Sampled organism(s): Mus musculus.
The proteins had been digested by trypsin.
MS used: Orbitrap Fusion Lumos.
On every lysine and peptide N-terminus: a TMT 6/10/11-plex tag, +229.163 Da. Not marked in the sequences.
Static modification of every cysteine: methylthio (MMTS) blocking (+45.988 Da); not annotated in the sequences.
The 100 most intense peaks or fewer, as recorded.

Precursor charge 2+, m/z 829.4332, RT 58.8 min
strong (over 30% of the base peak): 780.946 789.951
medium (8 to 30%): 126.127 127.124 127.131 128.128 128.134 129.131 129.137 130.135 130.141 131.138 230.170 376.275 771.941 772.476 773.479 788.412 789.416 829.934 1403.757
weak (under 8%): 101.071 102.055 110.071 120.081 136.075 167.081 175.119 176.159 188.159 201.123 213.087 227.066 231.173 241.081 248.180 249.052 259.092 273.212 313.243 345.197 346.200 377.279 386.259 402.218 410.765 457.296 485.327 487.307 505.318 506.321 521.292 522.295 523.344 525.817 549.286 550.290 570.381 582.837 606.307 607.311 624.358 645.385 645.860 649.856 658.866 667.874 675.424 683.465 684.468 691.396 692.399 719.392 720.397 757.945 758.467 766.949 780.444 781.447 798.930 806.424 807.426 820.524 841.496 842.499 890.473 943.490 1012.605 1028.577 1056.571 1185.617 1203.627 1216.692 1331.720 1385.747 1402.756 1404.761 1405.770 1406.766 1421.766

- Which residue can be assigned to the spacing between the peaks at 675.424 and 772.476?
  For a gap of 97.052, the match is proline (P), with residue mass 97.053.

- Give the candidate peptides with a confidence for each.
  DGFGLS[Phospho]PGIEK (firm)

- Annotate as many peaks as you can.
  Imm-E (102.06) | Imm-F (120.08) | reporter (126.13) | reporter (127.12) | reporter (127.13) | reporter (128.13) | reporter (128.13) | reporter (129.13) | reporter (129.14) | reporter (130.14) | reporter (130.14) | reporter (131.14) | intact tag (230.17) | intact tag isotope (231.17) | b1 (345.20) | b1 isotope (346.20) | y1 (376.28) | y1 isotope (377.28) | b2 (402.22) | y2-H2O (487.31) | y2 (505.32) | y2 isotope (506.32) | a3 (521.29) | b3 (549.29) | b3 isotope (550.29) | b4 (606.31) | b4 isotope (607.31) | y4 (675.42) | a5 (691.40) | b5 (719.39) | y5 (772.48) | y5 isotope (773.48) | p-H3PO4^2+ (780.44) | b6-H3PO4 (788.41) | y6-H3PO4 (841.50) | y6-H3PO4 isotope (842.50)